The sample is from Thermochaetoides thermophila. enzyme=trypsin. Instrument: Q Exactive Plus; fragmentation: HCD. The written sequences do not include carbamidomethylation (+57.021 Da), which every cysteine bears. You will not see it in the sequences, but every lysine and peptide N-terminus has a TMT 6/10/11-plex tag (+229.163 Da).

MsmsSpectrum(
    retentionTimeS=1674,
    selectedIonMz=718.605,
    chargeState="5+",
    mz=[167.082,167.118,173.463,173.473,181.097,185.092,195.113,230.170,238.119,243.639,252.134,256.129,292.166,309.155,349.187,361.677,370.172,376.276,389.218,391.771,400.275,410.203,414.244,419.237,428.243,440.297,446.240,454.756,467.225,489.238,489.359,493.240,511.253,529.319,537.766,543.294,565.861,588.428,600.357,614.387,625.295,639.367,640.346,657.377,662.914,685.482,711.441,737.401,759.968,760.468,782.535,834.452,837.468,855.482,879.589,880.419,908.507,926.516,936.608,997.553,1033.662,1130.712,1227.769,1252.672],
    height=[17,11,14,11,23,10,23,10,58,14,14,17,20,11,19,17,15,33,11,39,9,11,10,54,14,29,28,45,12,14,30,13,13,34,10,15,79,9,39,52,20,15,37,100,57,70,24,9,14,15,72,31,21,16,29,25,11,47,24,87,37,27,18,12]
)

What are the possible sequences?
* AVEAGPTAAPSAPSAPSGGAPPPPPPPPGPPPVLK - 0.99

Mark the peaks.
b5 = 657.377, b9 = 997.553, y9++ = 565.861, y5 = 782.535, y4 = 685.482, int. GPT-H2O = 238.119, y11++ = 662.914, y10++ = 614.387, b8 = 926.516, y5++ = 391.771, b4 = 600.357, y8 = 1033.662, b3 = 529.319, y1 = 376.276, y2 = 489.359, y6++ = 440.297, y6 = 879.589, int. PPPPG = 446.240, y9 = 1130.712, y7 = 936.608, y12++ = 711.441, int. PP = 195.113, b7-H2O = 837.468, int. PPP = 292.166, int. PPPG = 349.187, y10 = 1227.769, int. PS-H2O = 167.082, int. GPT = 256.129, b7 = 855.482, int. PSGGA = 370.172, b5-H2O = 639.367, y13++ isotope = 760.468, int. PPPPPG = 543.294, int. PPG = 252.134, y13++ = 759.968, int. PSAPSA = 511.253, int. PSGGAP = 467.225, b12 = 1252.672, b8-H2O = 908.507, int. PPPP = 389.218, int. PP-CO = 167.118, cleaved tag = 230.170, int. PS = 185.092, y3 = 588.428, b2 = 400.275

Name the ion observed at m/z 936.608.
m/z 936.608, ion y7, the last 7 residues (GPPPVLK), charge 1+.

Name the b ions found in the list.
b2, b3, b4, b5, b7, b8, b9 and b12.

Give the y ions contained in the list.
y1, y2, y3, y4, y5, y6, y7, y8, y9, y10, y11, y12 and y13.

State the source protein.
Adenylyl cyclase-associated protein (CTHT_0034130, G0S645, Chaetomium thermophilum), residues 263 to 297.